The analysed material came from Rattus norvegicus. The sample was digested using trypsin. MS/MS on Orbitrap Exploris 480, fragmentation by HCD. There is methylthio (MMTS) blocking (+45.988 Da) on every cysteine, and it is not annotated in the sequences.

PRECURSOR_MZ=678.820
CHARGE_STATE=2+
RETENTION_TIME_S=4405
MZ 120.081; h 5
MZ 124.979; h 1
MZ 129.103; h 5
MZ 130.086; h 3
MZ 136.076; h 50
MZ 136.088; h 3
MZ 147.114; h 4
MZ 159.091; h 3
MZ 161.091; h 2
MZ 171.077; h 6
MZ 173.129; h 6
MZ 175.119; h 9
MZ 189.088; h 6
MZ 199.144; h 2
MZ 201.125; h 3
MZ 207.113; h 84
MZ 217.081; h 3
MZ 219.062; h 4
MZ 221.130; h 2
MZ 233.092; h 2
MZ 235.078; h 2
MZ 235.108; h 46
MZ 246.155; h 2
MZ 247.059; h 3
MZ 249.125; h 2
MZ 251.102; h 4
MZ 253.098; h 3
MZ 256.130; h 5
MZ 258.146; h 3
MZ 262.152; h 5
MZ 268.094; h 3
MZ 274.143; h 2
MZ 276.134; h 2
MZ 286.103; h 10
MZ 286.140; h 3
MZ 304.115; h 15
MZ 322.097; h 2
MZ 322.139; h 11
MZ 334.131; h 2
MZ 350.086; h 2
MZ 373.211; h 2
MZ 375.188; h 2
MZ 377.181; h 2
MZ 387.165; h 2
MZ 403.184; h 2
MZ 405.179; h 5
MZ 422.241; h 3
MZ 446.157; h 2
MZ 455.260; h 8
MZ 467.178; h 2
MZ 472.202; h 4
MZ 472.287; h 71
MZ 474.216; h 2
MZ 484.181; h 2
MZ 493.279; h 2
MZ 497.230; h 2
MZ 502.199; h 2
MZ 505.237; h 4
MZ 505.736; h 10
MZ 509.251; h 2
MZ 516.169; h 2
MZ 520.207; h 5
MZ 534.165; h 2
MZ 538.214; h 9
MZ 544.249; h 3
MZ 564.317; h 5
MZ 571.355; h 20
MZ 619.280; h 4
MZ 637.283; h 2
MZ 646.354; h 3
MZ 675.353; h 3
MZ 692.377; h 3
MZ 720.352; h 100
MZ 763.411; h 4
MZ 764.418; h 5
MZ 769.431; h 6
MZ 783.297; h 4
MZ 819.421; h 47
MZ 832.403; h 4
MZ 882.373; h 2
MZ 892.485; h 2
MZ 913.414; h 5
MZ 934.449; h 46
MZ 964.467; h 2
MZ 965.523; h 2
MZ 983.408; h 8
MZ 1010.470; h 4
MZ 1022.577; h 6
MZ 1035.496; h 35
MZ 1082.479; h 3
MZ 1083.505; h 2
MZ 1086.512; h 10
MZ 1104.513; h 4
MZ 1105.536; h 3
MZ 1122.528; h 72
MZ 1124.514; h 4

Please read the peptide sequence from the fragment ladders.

The neutral mass of the precursor (m/z 678.820, 2+) is 1355.625 Da.

y ladder (C-terminus first), start = water + proton (19.018):
y1 175.119: +156.101 = R
y2 262.152: +87.033 = S
y4 472.287: +210.135 = a mass that would fit L/I + P
y5 571.355: +99.068 = V
y6 720.352: +148.997 = C(+45.99)
y7 819.421: +99.069 = V
y8 934.449: +115.028 = D
y9 1035.496: +101.047 = T
y10 1122.528: +87.032 = S
Last y ion to MH+: 234.10 = a mass that would fit A + Y, or F + S, or H + P

b-ion ladder, read starting at the N-terminus, from a single proton (1.007):
b2 235.108: +234.101 = a mass that would fit A + Y, or F + S, or H + P
b3 322.139: +87.031 = S
b5 538.214: +216.075 = a mass that would fit D + T, or E + S
b6 637.283: +99.069 = V

So far the sequence reads {234.101}STDVCV{210.135}SR, with masses in place of the unread parts.

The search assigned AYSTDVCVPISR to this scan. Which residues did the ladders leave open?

- AY: calculated 234.100, observed 234.101
- PI: calculated 210.137, observed 210.135
Peptide mass: 1355.621 Da (calculated).

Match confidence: 99%
Peaks accounted for: 720.35 y6, 207.11 a2, 1122.53 y10, 472.29 y4, 136.08 Imm-Y, 819.42 y7, 235.11 b2, 934.45 y8, 1035.50 y9, 571.36 y5, 304.12 internal STD, 322.14 b3, 286.10 internal STD-H2O, 538.21 b5, 175.12 y1, 455.26 y4-NH3, 173.13 internal IS-CO, 189.09 internal ST, 171.08 internal ST-H2O, 262.15 y2, 405.18 b4-H2O, 520.21 b5-H2O, 1104.51 y10-H2O, 251.10 internal YS, 217.08 internal TD, 201.13 internal IS, 509.25 y9-H2O 2+, 467.18 internal YSTD, 161.09 internal ST-CO, 637.28 b6, 233.09 internal YS-H2O, 403.18 internal STDV